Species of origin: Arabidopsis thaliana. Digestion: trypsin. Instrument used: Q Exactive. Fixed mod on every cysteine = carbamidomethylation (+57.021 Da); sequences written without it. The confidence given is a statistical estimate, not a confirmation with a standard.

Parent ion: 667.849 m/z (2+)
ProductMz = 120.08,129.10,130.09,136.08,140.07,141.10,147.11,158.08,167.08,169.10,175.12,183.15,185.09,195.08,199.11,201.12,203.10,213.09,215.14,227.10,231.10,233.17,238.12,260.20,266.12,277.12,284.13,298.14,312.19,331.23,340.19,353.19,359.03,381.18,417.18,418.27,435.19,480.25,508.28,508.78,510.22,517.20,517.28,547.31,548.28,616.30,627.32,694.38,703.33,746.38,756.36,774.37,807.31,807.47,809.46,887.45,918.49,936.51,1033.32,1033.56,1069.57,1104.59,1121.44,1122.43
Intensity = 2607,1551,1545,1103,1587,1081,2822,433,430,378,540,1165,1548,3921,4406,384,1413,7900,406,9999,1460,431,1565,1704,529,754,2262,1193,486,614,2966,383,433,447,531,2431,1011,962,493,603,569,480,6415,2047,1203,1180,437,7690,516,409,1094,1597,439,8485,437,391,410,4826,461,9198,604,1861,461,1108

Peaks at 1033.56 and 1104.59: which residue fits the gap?
The gap equals 71.03 and corresponds to alanine (A), which has a residue mass of 71.04.

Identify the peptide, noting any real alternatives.
ETAPEIFESAIK (prob. 99%)

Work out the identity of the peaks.
120.08 imm(F), 129.10 y1-H2O, 130.09 y1-NH3, 141.10 int(AP-CO), 147.11 y1, 169.10 int(AP), 199.11 int(PE-CO), 203.10 a2, 213.09 b2-H2O, 227.10 int(PE), 231.10 b2, 260.20 y2, 284.13 b3-H2O, 298.14 int(APE), 331.23 y3, 340.19 int(PEI), 381.18 b4-H2O, 418.27 y4, 435.19 int(FESA), 508.28 y9-H2O^2+, 508.78 y9-H2O^2+ M+1, 510.22 b5-H2O, 517.28 y9^2+, 547.31 y5, 616.30 int(PEIFE), 694.38 y6, 703.33 int(PEIFES), 807.47 y7, 918.49 y8-H2O, 936.51 y8, 1033.56 y9, 1104.59 y10

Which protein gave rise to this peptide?
Protein disulfide isomerase-like 1-4 (PDIL1-4, Q9FF55), residues 321 to 332 (shared; other genes: 1).

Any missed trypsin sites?
The peptide contains none.

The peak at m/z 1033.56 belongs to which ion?
The identity of the m/z 1033.56 peak is y9: the last 9 residues (PEIFESAIK), charge 1+.

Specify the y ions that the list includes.
y1, y2, y3, y4, y5, y6, y7, y8, y9 and y10.